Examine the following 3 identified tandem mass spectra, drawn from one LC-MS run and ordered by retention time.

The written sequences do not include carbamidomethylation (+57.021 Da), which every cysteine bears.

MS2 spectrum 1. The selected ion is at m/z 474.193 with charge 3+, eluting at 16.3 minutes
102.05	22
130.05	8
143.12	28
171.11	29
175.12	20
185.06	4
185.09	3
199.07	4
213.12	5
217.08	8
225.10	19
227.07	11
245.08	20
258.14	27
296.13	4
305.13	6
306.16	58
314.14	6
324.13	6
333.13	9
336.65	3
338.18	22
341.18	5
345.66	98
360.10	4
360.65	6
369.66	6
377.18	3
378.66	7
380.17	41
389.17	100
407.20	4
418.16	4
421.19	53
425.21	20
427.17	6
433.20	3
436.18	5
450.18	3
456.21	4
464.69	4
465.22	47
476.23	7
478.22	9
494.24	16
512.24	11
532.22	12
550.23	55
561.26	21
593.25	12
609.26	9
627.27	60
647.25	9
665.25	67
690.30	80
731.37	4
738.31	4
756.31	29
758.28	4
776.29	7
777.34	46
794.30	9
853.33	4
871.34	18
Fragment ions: 175.12 [y1+ +R], 306.16 [y2+ +M], 421.19 [y3+ +D], 550.23 [y4+ +E], 665.25 [y5+ +D], 333.13 [y5++], 794.30 [y6+ +E], 225.10 [b2+ +SH], 338.18 [b3+ +L], 425.21 [b4+ +S], 512.24 [b5+ +S], 627.27 [b6+ +D], 314.14 [b6++], 756.31 [b7+ +E], 378.66 [b7++], 871.34 [b8+ +D], 436.18 [b8++], 532.22 [y4-H2O+], 647.25 [y5-H2O+], 324.13 [y5-H2O++], 776.29 [y6-H2O+], 407.20 [b4-H2O+], 494.24 [b5-H2O+], 609.26 [b6-H2O+], 305.13 [b6-H2O++], 738.31 [b7-H2O+], 369.66 [b7-H2O++], 853.33 [b8-H2O+], 427.17 [b8-H2O++], 217.08 [internal-DE-CO], 227.07 [internal-DE-H2O], 245.08 [internal-DE], 360.10 [internal-DED], 102.05 [immonium E]
Putative peptide: SHLSSDEDEDMR
Posterior probability: 0.99
Not ruled out: nothing close
Monoisotopic mass: 1419.5572 Da | Neutral mass: 1419.557 Da

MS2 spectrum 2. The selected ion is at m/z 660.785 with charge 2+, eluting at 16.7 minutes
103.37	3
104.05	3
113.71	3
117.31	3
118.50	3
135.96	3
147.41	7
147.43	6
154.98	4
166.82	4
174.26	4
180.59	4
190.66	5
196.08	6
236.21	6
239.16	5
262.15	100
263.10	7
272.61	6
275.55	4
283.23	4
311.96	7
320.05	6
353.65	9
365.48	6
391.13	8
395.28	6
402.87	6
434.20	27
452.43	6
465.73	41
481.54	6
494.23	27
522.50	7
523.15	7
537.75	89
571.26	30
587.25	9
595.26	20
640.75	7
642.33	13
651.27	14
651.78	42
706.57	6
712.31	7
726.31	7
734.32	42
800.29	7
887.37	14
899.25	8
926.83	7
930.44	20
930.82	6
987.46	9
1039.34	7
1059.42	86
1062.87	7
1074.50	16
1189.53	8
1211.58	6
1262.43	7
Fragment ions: 262.15 [y2+ +SR], 434.20 [y4+ +GD], 571.26 [y5+ +H], 734.32 [y6+ +Y], 930.44 [y8+ +PV], 465.73 [y8++], 987.46 [y9+ +G], 494.23 [y9++], 1074.50 [y10+ +S], 537.75 [y10++], 1189.53 [y11+ +D], 595.26 [y11++], 391.13 [b4+], 587.25 [b6+ +PV], 887.37 [b8+ +YH], 1059.42 [b10+ +GD], 651.78 [parent-H2O++], 104.05 [immonium M]
Putative peptide: MDSGPVYHGDSR
Posterior probability: 0.99
Not ruled out: nothing close
Monoisotopic mass: 1319.5564 Da | Neutral mass: 1319.555 Da

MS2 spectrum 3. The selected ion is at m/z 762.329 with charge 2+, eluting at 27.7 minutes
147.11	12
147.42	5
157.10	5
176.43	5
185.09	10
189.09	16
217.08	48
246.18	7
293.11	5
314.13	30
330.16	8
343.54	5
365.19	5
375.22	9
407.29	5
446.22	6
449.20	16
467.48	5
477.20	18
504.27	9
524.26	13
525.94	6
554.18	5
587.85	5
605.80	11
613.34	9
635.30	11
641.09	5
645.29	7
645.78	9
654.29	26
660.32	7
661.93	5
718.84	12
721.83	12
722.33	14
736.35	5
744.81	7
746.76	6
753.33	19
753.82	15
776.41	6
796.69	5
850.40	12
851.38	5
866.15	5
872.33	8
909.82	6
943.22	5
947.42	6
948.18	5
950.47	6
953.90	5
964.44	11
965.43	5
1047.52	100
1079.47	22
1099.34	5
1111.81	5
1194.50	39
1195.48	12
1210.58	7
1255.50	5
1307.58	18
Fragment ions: 147.11 [y1+ +K], 246.18 [y2+ +V], 375.22 [y3+ +E], 504.27 [y4+ +E], 635.30 [y5+ +M], 736.35 [y6+ +T], 850.40 [y7+ +N], 964.44 [y8+ +N], 1079.47 [y9+ +D], 1194.50 [y10+ +D], 1307.58 [y11+ +L], 654.29 [y11++], 217.08 [b2+ +SE], 330.16 [b3+ +L], 947.42 [y8-NH3+], 645.29 [y11-H2O++], 645.78 [y11-NH3++], 872.33 [b8-NH3+], 189.09 [a2+], 753.33 [parent-H2O++], 753.82 [parent-NH3++]
Putative peptide: SELDDNNTMEEVK
Posterior probability: 0.99
Not ruled out: nothing close
Monoisotopic mass: 1522.6457 Da | Neutral mass: 1522.643 Da

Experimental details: The sample: run type: standard. Fragmentation: HCD. The sample consists of synthetic peptides.